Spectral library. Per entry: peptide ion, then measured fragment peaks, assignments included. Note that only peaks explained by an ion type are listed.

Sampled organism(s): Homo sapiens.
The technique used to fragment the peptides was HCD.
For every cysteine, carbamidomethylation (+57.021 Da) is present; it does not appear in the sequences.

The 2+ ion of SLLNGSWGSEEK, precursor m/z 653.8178
BEGIN PEAKS
102.055,2 imm. E
129.102,5 y1-H2O
130.086,3 y1-NH3
147.113,9 y1
159.091,4 imm. W
173.128,100 a2
183.113,4 b2-H2O
199.180,4 internal LL-CO
200.139,4 internal LN-CO
201.123,75 b2
227.176,2 internal LL
228.134,11 internal LN
246.123,2 internal SW-CO
258.145,6 y2-H2O
274.119,6 internal SW
276.155,7 y2
285.155,2 internal LNG
296.196,3 b3-H2O
314.207,10 b3
387.188,4 y3-H2O
405.199,3 y3
428.251,2 b4
468.245,2 b5-NH3
492.229,7 y4
544.754,4 y10-H2O++
549.251,24 y5
553.761,2 y10++
735.331,22 y6
822.361,12 y7
861.371,3 y8-H2O
879.383,39 y8
975.415,3 y9-H2O
976.401,10 y9-NH3
993.426,51 y9
1088.495,2 y10-H2O
1089.485,10 y10-NH3
1106.510,28 y10
END PEAKS
Probability correct: 0.99

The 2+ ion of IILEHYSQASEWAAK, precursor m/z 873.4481
BEGIN PEAKS
129.102,37 y1-H2O
130.086,9 y1-NH3
136.075,17 imm. Y
147.113,38 y1
159.092,55 imm. W
199.180,64 a2
200.139,10 y2-H2O
218.149,49 y2
227.175,91 b2
243.134,8 internal LE
267.108,9 internal EH
289.186,44 y3
301.128,8 internal HY
340.260,10 b3
380.190,17 internal LEH
469.300,18 b4
475.264,46 y4
578.366,30 a5
606.362,41 b5
630.292,8 y11-H2O++
639.299,82 y11++
691.331,22 y6
703.817,20 y12++
741.427,8 a6
760.363,52 y13++
762.378,33 y7
769.425,40 b6
816.902,16 y14++
856.452,30 b7
864.428,25 p-H2O++
890.433,10 y8
977.466,90 y9
984.514,9 b8
1055.549,27 b9
1140.529,100 y10
1142.574,8 b10
1253.609,22 b11-H2O
1271.627,44 b11
1277.586,50 y11
1406.627,29 y12
1457.704,21 b12
1519.718,23 y13
1528.738,18 b13
END PEAKS
Probability correct: 0.99

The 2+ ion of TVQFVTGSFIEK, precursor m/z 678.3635
BEGIN PEAKS
101.071,54 imm. Q
102.055,11 imm. E
120.081,18 imm. F
129.102,25 y1-H2O
130.087,12 y1-NH3
147.113,27 y1
173.129,100 a2
201.123,41 b2
228.134,8 internal VQ
258.146,9 y2-H2O
276.156,9 y2
329.182,33 b3
375.205,7 internal VQF
389.239,10 y3
459.222,7 b4-NH3
476.250,12 b4
536.309,7 y4
569.301,42 y10-H2O++
680.361,33 y6
781.409,67 y7
880.476,41 y8
1027.546,41 y9
1138.581,14 y10-NH3
1155.606,17 y10
END PEAKS
Probability correct: 0.99

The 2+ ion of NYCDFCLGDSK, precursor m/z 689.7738
BEGIN PEAKS
120.081,27 imm. F
129.102,27 y1-H2O
130.086,9 y1-NH3
133.043,19 imm. C(cam)
136.076,92 imm. Y
147.113,32 y1
234.145,27 y2
250.118,100 a2
261.087,5 b2-NH3
276.063,5 internal CD
278.113,23 b2
406.192,21 y4
423.131,5 internal CDF
438.142,6 b3
501.273,43 y5-H2O
519.277,9 y5
679.305,16 y6
826.381,37 y7
941.404,39 y8
1101.439,54 y9
END PEAKS
Probability correct: 0.99